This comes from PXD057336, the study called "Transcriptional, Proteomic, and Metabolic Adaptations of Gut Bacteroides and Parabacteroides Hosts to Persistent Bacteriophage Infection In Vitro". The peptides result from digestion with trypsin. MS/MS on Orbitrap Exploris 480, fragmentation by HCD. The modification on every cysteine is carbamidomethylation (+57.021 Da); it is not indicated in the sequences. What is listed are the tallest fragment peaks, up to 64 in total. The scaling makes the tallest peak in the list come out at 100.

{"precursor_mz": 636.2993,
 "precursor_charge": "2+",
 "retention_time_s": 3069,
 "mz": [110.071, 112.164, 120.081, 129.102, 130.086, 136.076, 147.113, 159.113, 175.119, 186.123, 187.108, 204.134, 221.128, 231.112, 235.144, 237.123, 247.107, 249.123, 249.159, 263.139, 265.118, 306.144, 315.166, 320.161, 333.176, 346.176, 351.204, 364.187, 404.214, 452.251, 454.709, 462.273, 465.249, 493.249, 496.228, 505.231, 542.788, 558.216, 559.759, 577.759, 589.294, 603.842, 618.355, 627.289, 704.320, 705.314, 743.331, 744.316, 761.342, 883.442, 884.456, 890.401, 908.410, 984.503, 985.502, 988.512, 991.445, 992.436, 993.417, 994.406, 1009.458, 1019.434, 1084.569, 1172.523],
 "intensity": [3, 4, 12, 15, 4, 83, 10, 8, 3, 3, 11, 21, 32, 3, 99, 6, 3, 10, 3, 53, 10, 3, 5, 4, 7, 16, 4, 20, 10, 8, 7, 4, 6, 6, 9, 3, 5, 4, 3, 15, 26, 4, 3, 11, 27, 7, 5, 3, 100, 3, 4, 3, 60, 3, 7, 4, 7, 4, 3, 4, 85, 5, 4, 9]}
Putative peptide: VYTFGN(+0.98)GQAEGK (prob. 99%)
PTMs: deamidation on N6
Formula: C56H82N14O20
Monoisotopic mass: 1270.5830 Da
Precursor mass error: +0.8 ppm
Share of listed intensity explained: 88%
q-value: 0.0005
Neutral mass: 1270.584 Da
Order taken from the database: G7-Q8
Labelled peaks:
  120.08 imm F
  129.10 y1-H2O
  130.09 y1-NH3
  136.08 imm Y
  147.11 y1
  186.12 y2-H2O
  187.11 y2-NH3
  204.13 y2
  221.13 TF-CO internal
  231.11 TF-H2O internal
  235.14 a2
  237.12 YT-CO internal
  247.11 YT-H2O internal
  249.12 TF internal
  263.14 b2
  265.12 YT internal
  306.14 TFG internal
  315.17 y3-H2O
  333.18 y3
  346.18 b3-H2O
  364.19 b3
  404.21 y4
  454.71 y9++
  493.25 b4-H2O
  496.23 y10-H2O++
  505.23 y10++
  577.76 y11-H2O++
  589.29 y6
  627.29 precursor-H2O++
  704.32 y7
  743.33 y8-H2O
  744.32 y8-NH3
  761.34 y8
  890.40 y9-H2O
  908.41 y9
  991.45 y10-H2O
  992.44 y10-NH3
  1009.46 y10
  1172.52 y11